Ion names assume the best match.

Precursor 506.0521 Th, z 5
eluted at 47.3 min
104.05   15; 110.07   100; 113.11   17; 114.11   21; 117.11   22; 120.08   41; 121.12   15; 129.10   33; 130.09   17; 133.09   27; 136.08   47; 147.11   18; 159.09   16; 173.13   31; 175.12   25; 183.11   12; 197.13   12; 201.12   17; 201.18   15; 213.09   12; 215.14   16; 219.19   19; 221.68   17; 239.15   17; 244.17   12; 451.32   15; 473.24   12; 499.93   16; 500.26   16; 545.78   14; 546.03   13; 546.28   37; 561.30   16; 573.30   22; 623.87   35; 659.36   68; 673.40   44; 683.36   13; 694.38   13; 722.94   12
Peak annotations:
104.05	imm. M
110.07	imm. H
136.08	imm. Y
175.12	y1
546.28	y4
561.30	y9²⁺
659.36	y5
Assignment: M[Oxidation]SIASSHGGHPLDVPDHIIAYHR 0.60; or other 0.40

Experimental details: The material is from Homo sapiens. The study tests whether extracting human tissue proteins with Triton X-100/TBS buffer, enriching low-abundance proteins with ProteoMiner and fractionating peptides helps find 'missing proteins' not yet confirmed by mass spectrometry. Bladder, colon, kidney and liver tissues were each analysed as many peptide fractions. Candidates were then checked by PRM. Experimental condition: material: kidney tissue; method: LC-MS/MS, Q Exactive HF. Digested with trypsin. Fragmentation = HCD.